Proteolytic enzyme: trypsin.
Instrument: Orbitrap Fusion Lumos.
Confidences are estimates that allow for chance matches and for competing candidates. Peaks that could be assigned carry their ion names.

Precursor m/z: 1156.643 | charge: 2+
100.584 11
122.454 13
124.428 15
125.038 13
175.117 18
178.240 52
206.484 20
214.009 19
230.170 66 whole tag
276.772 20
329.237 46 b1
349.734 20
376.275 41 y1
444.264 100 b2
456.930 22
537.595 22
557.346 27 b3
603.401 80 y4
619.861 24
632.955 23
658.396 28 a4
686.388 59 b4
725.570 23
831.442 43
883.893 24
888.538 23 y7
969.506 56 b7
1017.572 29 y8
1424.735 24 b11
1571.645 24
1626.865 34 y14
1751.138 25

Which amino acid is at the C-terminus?
Lysine (K).

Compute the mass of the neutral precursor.
2311.271 Da = 2 × (m/z − 1.00728).

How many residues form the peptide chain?
Residues: 18.

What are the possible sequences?
[TMT6plex]-VDIEGPEINVEGVEGGLK[TMT6plex]
Estimated confidence: near certain
Competing matches: -

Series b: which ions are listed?
b1, b2, b3, b4, b7 and b11.

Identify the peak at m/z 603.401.
The annotation at m/z 603.401 is y4, which stands for the last 4 residues (GGLK), charge 1+.

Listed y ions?
y1, y4, y7, y8 and y14.

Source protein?
AHNAK nucleoprotein (AHNAK, A0ABI8ARF9), residues 3420 to 3437.